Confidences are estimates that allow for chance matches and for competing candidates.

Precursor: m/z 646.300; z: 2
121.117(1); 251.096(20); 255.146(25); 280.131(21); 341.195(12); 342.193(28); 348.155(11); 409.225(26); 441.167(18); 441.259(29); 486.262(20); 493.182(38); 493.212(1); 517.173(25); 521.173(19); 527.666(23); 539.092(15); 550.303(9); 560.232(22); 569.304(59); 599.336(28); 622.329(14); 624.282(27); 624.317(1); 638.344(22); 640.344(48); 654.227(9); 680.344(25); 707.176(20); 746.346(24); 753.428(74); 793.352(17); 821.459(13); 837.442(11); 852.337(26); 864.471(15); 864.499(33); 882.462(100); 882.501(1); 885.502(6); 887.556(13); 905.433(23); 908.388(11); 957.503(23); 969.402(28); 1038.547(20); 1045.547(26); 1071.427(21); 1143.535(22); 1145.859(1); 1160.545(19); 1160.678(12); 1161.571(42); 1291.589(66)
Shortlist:
- MDYELAEVH[Carbamidomethyl]K: 75%
Measured neutral mass: 1290.585 Da
Interpreted peaks:
y2 341.195
y4 569.304
y5 640.344
y6 753.428
y7 882.462
y8 1045.547
y9 1160.545
b7 852.337
y5-H2O 622.329
y7-H2O 864.471
y9-NH3 1143.535
b4-H2O 521.173

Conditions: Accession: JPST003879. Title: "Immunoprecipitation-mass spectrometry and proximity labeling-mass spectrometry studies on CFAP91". Taxonomy: Mus musculus. The study asks which proteins interact with or lie close to the radial spoke 3 protein CFAP91 in mouse testis and sperm. Testis lysates from wild-type mice and from Cfap91 knockout mice rescued with a CFAP91-BioID2-3xFLAG transgene were immunoprecipitated with anti-FLAG. Sperm from the same genotypes were biotin-labelled and streptavidin pull-downs were analysed by LC-MS/MS. Cleaved with trypsin.